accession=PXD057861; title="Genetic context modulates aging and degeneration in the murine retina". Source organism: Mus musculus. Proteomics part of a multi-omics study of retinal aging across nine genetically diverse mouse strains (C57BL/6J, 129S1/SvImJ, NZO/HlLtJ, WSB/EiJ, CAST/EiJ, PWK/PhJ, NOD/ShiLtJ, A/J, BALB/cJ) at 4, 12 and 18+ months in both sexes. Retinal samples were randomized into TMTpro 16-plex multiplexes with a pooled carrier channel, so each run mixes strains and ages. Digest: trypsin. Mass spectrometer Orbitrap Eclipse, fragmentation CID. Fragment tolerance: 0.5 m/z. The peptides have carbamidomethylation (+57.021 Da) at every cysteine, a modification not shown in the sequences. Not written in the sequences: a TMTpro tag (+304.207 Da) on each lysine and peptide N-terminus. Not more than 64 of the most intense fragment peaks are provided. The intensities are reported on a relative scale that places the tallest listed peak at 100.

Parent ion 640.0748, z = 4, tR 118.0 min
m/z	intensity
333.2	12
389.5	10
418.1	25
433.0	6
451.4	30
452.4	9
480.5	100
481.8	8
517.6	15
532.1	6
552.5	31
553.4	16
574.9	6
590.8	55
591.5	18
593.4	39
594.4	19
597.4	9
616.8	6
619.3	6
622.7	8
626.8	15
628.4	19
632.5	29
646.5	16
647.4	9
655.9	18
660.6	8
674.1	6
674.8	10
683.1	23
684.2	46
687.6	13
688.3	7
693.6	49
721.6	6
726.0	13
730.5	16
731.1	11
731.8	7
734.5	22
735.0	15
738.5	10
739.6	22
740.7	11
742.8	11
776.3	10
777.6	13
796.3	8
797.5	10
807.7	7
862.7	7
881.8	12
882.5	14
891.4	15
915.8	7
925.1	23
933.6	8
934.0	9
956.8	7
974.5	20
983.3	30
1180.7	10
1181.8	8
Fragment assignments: 333.2 (y3 +TGR) | 480.5 (y4 +F) | 593.4 (y5 +L) | 807.7 (y7 +DV) | 597.4 (y11++) | 862.7 (y16++) | 956.8 (y18++ +MG) | 646.5 (b3 +IVE) | 777.6 (b4 +M) | 683.1 (b10++) | 739.6 (b11++ +L) | 933.6 (b15++) | 983.3 (b16++ +V) | 628.4 (b3-H2O) | 730.5 (b11-H2O++) | 891.4 (y17++ or y8-NH3) | 594.4 (y5 iso1) | 647.4 (b3 iso1)
Candidate: IVEMGDENATLDGTDVLFTGR - confident
Mods: only the fixed ones; Elemental formula: C103[13C]7H178N26[15N]2O39S; Monoisotopic mass: 2556.2702 Da; Precursor error: -0.1 ppm; Matched intensity: 35%; Bond coverage: 10 of 20; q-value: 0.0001; Taxon: Mus musculus; Order taken from the database: I1-E3, D6-T10, D12-T14, T19-R21